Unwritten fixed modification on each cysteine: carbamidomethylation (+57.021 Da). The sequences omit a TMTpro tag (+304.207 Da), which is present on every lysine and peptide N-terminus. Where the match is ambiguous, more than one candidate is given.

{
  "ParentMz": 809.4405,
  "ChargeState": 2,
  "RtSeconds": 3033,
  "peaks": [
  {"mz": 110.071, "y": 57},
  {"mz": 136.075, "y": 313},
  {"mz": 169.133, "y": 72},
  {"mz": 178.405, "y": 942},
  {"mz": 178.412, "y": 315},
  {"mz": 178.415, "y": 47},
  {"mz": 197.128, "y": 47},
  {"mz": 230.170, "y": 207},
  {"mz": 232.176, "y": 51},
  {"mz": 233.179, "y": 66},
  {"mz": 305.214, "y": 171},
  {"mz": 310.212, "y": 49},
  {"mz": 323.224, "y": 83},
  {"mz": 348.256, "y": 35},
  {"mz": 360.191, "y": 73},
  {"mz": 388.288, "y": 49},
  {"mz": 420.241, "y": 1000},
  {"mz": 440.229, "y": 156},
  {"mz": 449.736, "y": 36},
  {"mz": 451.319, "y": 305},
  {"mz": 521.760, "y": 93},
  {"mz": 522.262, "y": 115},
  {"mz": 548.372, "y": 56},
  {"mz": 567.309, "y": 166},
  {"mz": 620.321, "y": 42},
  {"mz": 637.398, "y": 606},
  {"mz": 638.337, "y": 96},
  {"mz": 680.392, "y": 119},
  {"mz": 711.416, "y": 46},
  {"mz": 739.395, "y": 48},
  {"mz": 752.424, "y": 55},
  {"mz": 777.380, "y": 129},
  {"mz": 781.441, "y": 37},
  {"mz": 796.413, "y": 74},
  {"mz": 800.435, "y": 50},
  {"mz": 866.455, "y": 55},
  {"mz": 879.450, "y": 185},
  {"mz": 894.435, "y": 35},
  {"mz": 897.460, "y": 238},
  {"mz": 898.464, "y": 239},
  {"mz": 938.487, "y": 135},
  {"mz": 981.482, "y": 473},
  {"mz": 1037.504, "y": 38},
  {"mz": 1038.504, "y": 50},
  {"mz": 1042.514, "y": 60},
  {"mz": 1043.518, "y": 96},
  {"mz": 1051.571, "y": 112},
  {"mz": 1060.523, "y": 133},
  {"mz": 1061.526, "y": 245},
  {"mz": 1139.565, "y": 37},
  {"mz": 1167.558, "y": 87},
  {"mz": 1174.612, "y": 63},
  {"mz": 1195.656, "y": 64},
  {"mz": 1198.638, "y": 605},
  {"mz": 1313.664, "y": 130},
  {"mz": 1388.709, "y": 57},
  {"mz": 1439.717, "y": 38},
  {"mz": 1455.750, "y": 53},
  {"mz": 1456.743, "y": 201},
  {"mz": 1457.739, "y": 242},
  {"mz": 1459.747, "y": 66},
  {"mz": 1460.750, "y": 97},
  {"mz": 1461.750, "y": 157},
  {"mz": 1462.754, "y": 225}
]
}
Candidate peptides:
* N(deam)FLEGDWK | 99%
Modified residues: deamidation on N1 | Mass error: -1.9 ppm | Intensity explained: 40% | Backbone bonds with an ion: 6 of 7 | Organism: Homo sapiens | Neutral mass: 1616.866 Da
Fragment assignments: 305.214: tag ion, 420.241: b1, 451.319: y1, 567.309: b2, 637.398: y2, 680.392: b3, 752.424: y3, 800.435: parent-18^2, 866.455: b5, 938.487: y5, 981.482: b6, 1051.571: y6, 1139.565: a7, 1167.558: b7, 1198.638: y7

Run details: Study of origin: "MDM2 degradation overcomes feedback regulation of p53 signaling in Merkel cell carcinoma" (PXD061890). Source organism: Homo sapiens. enzyme=trypsin. How were the spectra acquired? On Orbitrap Fusion Lumos, using HCD.